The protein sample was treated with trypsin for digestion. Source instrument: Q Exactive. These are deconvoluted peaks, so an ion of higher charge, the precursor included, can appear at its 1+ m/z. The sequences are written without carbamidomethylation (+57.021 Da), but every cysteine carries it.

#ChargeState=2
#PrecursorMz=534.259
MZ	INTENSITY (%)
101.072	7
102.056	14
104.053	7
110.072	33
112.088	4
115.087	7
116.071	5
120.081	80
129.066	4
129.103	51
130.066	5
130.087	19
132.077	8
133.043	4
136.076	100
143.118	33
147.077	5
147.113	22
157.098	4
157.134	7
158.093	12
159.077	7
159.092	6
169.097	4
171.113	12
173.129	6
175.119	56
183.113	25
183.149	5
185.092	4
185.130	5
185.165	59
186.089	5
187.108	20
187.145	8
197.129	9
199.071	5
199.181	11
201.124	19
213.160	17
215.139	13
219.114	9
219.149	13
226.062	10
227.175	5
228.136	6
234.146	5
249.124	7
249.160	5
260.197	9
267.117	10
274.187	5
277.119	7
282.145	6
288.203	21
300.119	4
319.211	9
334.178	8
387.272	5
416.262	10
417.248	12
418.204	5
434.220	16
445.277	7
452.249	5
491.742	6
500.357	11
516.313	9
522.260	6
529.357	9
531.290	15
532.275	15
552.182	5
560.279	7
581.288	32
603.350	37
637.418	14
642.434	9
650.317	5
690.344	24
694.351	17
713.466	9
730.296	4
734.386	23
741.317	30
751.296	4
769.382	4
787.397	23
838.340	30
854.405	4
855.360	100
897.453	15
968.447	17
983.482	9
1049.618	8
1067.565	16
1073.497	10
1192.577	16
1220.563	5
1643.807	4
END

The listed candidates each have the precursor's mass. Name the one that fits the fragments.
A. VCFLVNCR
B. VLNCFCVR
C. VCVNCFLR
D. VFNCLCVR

B, i.e. VLNCFCVR. The number of matched b and y ions is 2 for A, 8 for B, 3 for C and 4 for D.

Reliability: confident, 99%
Fragment matches:
855.360	y(6)
120.081	immonium F
185.165	a(2)
175.119	y(1)
581.288	y(4)
838.340	y(6)-NH3
741.317	y(5)
968.447	y(7)
213.160	b(2)
434.220	y(3)
158.093	y(1)-NH3
274.187	y(2)
112.088	immonium R-NH3
133.043	immonium C(cam)